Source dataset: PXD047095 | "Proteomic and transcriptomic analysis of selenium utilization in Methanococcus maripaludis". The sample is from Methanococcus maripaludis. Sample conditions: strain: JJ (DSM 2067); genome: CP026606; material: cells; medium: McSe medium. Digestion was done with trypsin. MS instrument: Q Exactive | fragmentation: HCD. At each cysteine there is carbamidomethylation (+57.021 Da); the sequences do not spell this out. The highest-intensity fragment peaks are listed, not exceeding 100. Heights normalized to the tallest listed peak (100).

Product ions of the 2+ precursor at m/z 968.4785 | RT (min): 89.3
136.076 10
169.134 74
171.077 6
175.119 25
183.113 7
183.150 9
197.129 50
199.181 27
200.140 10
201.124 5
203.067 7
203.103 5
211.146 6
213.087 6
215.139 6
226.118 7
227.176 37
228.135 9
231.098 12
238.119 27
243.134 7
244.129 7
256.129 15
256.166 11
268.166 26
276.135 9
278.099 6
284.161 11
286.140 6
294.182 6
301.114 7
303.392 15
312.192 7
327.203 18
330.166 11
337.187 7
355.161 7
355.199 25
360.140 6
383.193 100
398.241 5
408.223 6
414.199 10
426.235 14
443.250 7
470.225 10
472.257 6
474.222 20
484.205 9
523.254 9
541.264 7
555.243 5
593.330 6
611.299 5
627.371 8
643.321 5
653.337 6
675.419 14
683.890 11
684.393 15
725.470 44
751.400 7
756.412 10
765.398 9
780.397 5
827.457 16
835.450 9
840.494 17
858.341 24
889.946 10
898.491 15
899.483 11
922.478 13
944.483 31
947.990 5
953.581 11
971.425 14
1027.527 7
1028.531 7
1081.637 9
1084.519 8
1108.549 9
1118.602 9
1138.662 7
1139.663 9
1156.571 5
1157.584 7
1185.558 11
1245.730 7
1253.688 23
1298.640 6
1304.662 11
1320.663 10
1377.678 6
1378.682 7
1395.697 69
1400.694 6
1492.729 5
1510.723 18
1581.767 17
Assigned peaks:
278.099: y3 +SDG
474.222: y5 +PV
858.341: y8 +HCS
971.425: y9 +L
1084.519: y10 +L
1185.558: y11 +T
1298.640: y12 +L
1395.697: y13 +P
1510.723: y14 +D
1581.767: y15 +A
256.129: b3 +ASP
355.199: b4 +V
426.235: b5 +A
541.264: b6 +D
751.400: b8 +PL
780.397: b15(2+)
1377.678: y13-18
1492.729: y14-18
238.119: b3-18
337.187: b4-18
408.223: b5-18
523.254: b6-18
228.135: a3
327.203: a4
398.241: a5
268.166: int. PVA
284.161: int. SPV
286.140: int. VAD
294.182: int. PLT-18
312.192: int. PLT
383.193: int. PVAD
593.330: int. PVADPL
675.419: int. PLTLLH
1378.682: y13-18 iso1
Assignment: ASPVADPLTLLHCSPVSDG
Assignment confidence: 0.99
PTMs: only the fixed ones
Formula: C83H134N22O29S
Theoretical neutral mass: 1934.9408 Da
Matched intensity: 40%
Backbone bonds with an ion: 12 of 18
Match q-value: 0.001
Measured neutral mass: 1934.942 Da
Order not shown by the fragments: A1-P3, H12-S14, S17-G19